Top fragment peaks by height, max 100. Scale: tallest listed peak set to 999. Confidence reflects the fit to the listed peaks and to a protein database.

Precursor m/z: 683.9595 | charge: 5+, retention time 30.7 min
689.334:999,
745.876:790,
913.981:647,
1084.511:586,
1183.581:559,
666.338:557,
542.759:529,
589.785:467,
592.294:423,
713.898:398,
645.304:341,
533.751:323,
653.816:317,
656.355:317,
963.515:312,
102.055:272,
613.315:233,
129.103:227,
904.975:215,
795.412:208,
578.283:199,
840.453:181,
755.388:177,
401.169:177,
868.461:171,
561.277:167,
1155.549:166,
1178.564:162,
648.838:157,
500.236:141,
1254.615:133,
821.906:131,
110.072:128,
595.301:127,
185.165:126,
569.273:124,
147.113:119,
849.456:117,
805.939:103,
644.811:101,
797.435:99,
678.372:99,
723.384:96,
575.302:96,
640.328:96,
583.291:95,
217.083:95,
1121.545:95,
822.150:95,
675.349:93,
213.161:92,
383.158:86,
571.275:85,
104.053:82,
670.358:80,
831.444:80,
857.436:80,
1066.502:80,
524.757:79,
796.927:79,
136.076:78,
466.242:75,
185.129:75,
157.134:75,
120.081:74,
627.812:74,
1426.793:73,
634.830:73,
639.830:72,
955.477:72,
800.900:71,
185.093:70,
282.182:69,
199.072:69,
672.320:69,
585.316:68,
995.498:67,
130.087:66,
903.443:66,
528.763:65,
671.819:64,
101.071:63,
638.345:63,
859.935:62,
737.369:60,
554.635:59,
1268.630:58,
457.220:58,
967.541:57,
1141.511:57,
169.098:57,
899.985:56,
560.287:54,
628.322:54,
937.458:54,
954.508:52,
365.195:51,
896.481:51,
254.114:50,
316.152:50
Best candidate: IPALGYKGGLHTFAPSSEVIAQGPWDRAGYEK
Confidence: 90%
Modified residues: none
Chemical formula: C157H235N41O45
Mass error: +7.3 ppm
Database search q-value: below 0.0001
From protein: OmpA family protein (DVU_1422, Q72C62)
Species: Nitratidesulfovibrio vulgaris
Neutral mass: 3414.761 Da
Assignments:
Imm-Q	101.07
Imm-E	102.06
Imm-H	110.07
Imm-F	120.08
y(1)-18	129.10
y(1)-17	130.09
Imm-Y	136.08
y(1)	147.11
int(AL-28)	157.13
int(PA)	169.10
int(PS)	185.09
int(AL)	185.13
int(VI-28)	185.17
int(SE-18)	199.07
int(VI)	213.16
int(SE)	217.08
b(3)	282.18
int(SEV)	316.15
int(GGLH)	365.20
int(PSSE)	401.17
int(HTFA)	457.22
int(PSSEV)	500.24
y(9)^2	561.28
y(10)^2	589.79
y(11)-18^2	644.81
y(11)-17^2	645.30
y(11)^2	653.82
b(13)^2	678.37
y(12)^2	689.33
b(14)^2	713.90
y(6)	723.38
y(13)-17^2	737.37
y(13)^2	745.88
y(14)^2	795.41
b(16)-18^2	796.93
b(16)-17^2	797.44
b(16)^2	805.94
b(17)^2	849.46
y(15)^2	859.94
y(16)^2	903.44
b(18)-18^2	904.98
b(18)^2	913.98
b(19)-18^2	954.51
b(19)^2	963.52
y(18)^2	995.50
y(9)	1121.55
y(10)	1178.56
b(14)	1426.79

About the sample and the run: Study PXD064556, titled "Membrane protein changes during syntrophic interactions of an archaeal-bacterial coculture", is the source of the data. Species listed for the study: Nitratidesulfovibrio vulgaris str. Hildenborough and Methanococcus maripaludis S2. Experimental condition: material: whole cells; medium: CCMA medium, anaerobic, 37 °C; time: stationary phase. Enzyme: trypsin. The peptide ions were fragmented by HCD; the mass spectrometer was Orbitrap Exploris 480.